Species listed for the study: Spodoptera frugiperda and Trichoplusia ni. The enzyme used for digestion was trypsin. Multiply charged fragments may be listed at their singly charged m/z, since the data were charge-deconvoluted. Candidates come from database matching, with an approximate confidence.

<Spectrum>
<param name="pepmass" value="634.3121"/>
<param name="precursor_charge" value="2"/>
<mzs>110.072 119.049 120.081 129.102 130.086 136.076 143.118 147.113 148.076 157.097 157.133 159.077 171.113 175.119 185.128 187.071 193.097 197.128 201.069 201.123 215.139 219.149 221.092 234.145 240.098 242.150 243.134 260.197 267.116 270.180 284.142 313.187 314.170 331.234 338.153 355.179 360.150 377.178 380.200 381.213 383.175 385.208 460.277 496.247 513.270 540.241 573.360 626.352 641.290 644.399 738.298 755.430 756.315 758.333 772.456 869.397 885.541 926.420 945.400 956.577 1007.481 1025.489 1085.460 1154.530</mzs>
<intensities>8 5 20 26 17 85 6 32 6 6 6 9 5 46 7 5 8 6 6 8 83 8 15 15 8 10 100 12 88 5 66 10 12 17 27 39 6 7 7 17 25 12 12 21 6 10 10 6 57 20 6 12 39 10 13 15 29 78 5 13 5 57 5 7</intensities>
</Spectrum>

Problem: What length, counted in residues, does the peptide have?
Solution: The peptide has 11 residues.

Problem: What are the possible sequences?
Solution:
  LEVGLDTYSDR, 99%

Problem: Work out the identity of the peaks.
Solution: 129.102 int(VG-CO); 136.076 Y immonium; 143.118 int(GL-CO); 157.097 int(VG); 171.113 int(GL); 175.119 y1; 215.139 a2; 243.134 b2; 270.180 int(VGL); 360.150 y3-NH3; 377.178 y3; 381.213 b4-H2O; 385.208 int(VGLD); 540.241 y4; 641.290 y5; 738.298 y6-H2O; 756.315 y6; 869.397 y7; 926.420 y8; 1007.481 y9-H2O; 1025.489 y9; 1154.530 y10

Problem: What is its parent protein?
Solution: DNA-directed RNA polymerase III subunit RPC5 (LOC118264291, A0A2H1VIS8, Spodoptera frugiperda), residues 59 to 69; the same sequence is also encoded elsewhere (other genes: 1).

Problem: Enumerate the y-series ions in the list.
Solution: y1, y3, y4, y5, y6, y7, y8, y9 and y10.

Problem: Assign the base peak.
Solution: The signal at m/z 243.134 is annotated b2: the first 2 residues (LE), charge 1+.